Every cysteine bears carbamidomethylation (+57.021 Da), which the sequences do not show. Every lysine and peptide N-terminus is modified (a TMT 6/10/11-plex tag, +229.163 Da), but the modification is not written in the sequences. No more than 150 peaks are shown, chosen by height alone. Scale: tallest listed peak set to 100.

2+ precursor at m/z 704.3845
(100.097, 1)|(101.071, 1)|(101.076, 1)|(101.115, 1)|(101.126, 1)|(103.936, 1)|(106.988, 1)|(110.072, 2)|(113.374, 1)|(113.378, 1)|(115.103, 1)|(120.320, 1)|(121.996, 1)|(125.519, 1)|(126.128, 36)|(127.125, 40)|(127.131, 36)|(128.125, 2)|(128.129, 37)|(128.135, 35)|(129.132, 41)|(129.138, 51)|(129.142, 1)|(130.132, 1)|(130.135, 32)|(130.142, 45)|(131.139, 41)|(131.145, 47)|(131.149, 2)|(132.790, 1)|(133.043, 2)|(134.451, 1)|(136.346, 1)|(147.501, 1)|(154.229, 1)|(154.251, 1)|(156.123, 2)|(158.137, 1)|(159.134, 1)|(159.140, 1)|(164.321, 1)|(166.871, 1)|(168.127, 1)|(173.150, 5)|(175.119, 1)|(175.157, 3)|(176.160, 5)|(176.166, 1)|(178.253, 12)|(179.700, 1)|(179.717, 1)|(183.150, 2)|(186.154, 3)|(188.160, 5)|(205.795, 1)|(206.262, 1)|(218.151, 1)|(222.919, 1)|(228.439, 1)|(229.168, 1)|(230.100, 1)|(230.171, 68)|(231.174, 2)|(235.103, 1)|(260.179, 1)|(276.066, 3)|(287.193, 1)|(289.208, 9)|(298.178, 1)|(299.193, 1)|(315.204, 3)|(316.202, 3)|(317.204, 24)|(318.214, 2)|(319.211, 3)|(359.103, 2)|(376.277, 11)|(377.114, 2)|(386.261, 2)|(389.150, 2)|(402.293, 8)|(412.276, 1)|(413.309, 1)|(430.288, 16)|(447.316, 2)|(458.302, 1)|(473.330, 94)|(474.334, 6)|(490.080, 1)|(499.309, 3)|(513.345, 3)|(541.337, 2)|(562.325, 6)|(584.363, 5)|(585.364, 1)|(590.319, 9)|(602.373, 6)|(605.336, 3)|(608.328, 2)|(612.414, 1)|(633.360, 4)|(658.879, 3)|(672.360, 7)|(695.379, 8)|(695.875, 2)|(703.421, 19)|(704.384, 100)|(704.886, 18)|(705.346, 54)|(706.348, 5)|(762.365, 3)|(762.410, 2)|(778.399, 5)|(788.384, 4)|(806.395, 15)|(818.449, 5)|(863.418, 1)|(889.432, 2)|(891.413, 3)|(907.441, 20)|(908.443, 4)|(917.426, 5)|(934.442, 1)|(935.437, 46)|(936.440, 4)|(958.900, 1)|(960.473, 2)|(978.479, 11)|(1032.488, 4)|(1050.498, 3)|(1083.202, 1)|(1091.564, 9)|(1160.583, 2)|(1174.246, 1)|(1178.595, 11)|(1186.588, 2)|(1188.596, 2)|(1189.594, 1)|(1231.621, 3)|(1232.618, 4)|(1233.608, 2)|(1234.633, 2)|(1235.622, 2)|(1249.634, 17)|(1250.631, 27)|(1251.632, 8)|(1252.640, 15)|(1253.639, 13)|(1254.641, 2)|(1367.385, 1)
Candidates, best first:
1) SLCDTEPK [99%]
Error: +4.5 ppm; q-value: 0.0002; Protein: Transcriptional regulator, AraC family (Dhaf_2210, B8FSN2); Residues: 175-182; Species: Desulfitobacterium hafniense; Observed mass: 1406.754 Da; Order not fixed by the main ion series: D4-T5
Peaks accounted for: 126.128 is tag reporter | 127.125 is tag reporter | 127.131 is tag reporter | 128.125 is tag reporter | 128.129 is tag reporter | 128.135 is tag reporter | 129.132 is tag reporter | 129.138 is tag reporter | 129.142 is tag reporter | 130.132 is tag reporter | 130.135 is tag reporter | 130.142 is tag reporter | 131.139 is tag reporter | 131.145 is tag reporter | 131.149 is tag reporter | 133.043 is imm(C(cam)) | 230.171 is tag ion | 231.174 is tag ion isotope | 276.066 is int CD | 289.208 is a1 | 317.204 is b1 | 359.103 is int CDT-H2O | 376.277 is y1 | 377.114 is int CDT | 389.150 is int LCD | 402.293 is a2 | 412.276 is b2-H2O | 430.288 is b2 | 473.330 is y2 | 474.334 is y2 isotope | 562.325 is a3 | 584.363 is y3-H2O | 585.364 is y3-H2O isotope | 590.319 is b3 | 602.373 is y3 | 695.379 is prec-H2O 2+ | 695.875 is prec-H2O 2+ isotope | 704.384 is prec 2+ | 704.886 is prec 2+ isotope | 778.399 is a5 | 788.384 is b5-H2O | 806.395 is b5 | 818.449 is y5 | 907.441 is a6 | 908.443 is a6 isotope | 917.426 is b6-H2O | 935.437 is b6 | 936.440 is b6 isotope | 960.473 is y6-H2O | 978.479 is y6 | 1032.488 is b7 | 1091.564 is y7

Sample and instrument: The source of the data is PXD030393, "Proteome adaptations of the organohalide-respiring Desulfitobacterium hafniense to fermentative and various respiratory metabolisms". Taxonomy: Desulfitobacterium hafniense DCB-2. Sample details: strain: DCB-2; material: cells; extract: OFF-Gel peptide fraction; fraction: 02. Protein digestion was performed with trypsin. The measurements used Orbitrap Fusion Lumos as the mass spectrometer and HCD for fragmentation.